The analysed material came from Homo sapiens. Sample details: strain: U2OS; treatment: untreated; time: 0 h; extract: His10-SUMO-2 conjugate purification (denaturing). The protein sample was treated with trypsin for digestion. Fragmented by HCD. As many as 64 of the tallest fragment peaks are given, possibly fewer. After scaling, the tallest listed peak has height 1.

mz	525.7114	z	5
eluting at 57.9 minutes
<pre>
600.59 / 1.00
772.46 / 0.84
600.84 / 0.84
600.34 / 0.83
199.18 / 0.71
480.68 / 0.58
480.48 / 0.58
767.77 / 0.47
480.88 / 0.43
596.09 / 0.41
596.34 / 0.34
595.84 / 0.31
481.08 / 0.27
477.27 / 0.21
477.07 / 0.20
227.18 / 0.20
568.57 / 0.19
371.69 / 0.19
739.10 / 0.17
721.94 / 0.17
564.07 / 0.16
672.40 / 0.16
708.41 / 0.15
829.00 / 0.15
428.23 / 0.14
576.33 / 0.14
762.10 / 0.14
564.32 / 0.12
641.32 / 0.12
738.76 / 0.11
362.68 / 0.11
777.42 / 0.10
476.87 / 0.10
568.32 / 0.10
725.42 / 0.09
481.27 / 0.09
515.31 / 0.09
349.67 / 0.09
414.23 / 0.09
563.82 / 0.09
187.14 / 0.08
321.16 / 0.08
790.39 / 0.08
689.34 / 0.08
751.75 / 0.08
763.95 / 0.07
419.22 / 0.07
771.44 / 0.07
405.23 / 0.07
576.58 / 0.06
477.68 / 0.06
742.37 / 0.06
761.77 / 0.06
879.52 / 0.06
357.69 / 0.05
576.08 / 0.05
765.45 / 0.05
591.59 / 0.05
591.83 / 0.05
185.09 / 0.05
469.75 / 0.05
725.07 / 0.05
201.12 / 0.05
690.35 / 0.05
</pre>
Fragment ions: 672.40 is y11++, 721.94 is y12++ +V, 772.46 is y13++ +T, 515.31 is y13+++, 829.00 is y14++ +I, 879.52 is y15++ +T, 738.76 is y18+++ +YRH, 767.77 is y19+++ +S, 480.48 is y20^5 +P, 227.18 is b2 +LL, 591.83 is b10++, 763.95 is y13-NH3++, 199.18 is a2, 641.32 is int. PSYRH, 480.68 is y20^5 M+1, 480.88 is y20^5 M+2, 481.08 is y20^5 M+3, 739.10 is y18+++ M+1
Sequence: LLPSYRHTITVSC(cam)LRAIRVLQK
Posterior probability: 90%
Lower-ranked matches: none
Modifications: carbamidomethylation on C13
Molecular formula: C117H202N36O30S
Calculated mass: 2623.5108 Da
Explained intensity: 41%
Cleavages seen: 8 of 21
Protein: Transcription initiation factor TFIID subunit 2 (TAF2, Q6P1X5)
Protein positions: 842-863
Protein's organism: Homo sapiens
Residues the ladder does not order: Y5-H7, S12-K22